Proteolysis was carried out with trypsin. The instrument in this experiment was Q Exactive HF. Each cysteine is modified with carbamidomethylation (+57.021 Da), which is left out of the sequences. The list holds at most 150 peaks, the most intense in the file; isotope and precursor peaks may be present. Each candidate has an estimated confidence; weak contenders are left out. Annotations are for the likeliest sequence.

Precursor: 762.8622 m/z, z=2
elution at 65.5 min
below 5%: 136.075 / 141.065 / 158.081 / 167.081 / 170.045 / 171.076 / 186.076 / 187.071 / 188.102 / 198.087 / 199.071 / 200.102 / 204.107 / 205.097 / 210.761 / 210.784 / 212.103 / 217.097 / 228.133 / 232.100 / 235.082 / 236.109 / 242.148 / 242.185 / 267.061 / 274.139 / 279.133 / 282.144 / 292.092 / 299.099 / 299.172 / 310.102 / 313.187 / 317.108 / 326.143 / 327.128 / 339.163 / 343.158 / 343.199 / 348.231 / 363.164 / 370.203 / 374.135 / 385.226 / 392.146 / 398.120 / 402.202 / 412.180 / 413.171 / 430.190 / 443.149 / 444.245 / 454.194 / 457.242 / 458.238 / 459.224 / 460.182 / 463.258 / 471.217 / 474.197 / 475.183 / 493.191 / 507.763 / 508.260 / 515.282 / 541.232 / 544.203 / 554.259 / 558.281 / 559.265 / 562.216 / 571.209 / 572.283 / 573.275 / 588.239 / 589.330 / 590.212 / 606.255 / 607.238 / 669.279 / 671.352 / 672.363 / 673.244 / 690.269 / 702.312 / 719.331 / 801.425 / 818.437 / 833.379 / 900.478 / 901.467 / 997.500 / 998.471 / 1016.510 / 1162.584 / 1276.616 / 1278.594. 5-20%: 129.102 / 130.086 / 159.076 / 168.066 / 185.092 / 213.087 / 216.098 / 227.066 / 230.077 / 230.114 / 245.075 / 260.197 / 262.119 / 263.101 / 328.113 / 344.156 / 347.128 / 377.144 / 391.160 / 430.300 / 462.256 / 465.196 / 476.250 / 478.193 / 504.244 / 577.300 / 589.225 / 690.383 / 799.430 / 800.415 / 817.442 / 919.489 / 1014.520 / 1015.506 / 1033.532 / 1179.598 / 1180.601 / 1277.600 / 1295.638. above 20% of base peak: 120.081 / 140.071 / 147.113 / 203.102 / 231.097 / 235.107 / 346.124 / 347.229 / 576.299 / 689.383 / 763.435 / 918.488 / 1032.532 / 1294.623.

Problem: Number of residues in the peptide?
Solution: Peptide length = 13 residues.

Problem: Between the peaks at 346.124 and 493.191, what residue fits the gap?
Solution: For a gap of 147.067, the match is phenylalanine (F), with residue mass 147.068.

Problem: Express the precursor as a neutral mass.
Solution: (m/z − 1.00728) × 2 = 1523.710 Da.

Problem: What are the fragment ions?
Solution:
y1: 147.113
y2: 260.197
y3: 347.229
y4: 462.256
y5: 576.299
y6: 689.383
y7: 817.442
y8: 918.488
y9: 1032.532
y10: 1179.598
y11: 1294.623
b2: 231.097
b3: 346.124
b4: 493.191
b5: 607.238
y1-H2O: 129.102
y1-NH3: 130.086
y2-H2O: 242.185
y4-H2O: 444.245
y7-H2O: 799.430
y7-NH3: 800.415
y8-H2O: 900.478
y8-NH3: 901.467
y9-H2O: 1014.520
y9-NH3: 1015.506
y9-H2O²⁺: 507.763
y9-NH3²⁺: 508.260
y11-H2O: 1276.616
y11-NH3: 1277.600
b2-H2O: 213.087
b3-H2O: 328.113
b4-H2O: 475.183
b5-H2O: 589.225
b5-NH3: 590.212
b6-H2O: 690.269
a2: 203.102
a4: 465.196
int. NT-CO: 188.102
int. NT-H2O: 198.087
int. TQ-H2O: 212.103
int. NT: 216.098
int. ED-H2O: 227.066
int. LN: 228.133
int. ND: 230.077
int. TQ: 230.114
int. DF-CO: 235.107
int. QL: 242.148
int. ED: 245.075
int. FN: 262.119
int. DF: 263.101
int. NDS-H2O: 299.099
int. NDS: 317.108
int. NTQ-H2O: 326.143
int. TQL: 343.199
int. NTQ: 344.156
int. FNT: 363.164
int. EDF-H2O: 374.135
int. DFN: 377.144
int. EDF: 392.146
int. LNDS: 430.190
int. NTQL: 457.242
int. QLND: 471.217
int. DFNT: 478.193
immonium F: 120.081
a2 iso1: 204.107
b2 iso1: 232.100
int. DF-CO iso1: 236.109
b3 iso1: 347.128
y3 iso1: 348.231
y4 iso1: 463.258
y5 iso1: 577.300
y6 iso1: 690.383
y7-NH3 iso1: 801.425
y8 iso1: 919.489
y9-NH3 iso1: 1016.510
y9 iso1: 1033.532
y10 iso1: 1180.601
y11-NH3 iso1: 1278.594

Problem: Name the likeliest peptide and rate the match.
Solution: TEDFNTQLNDSLK
Certainty: 99%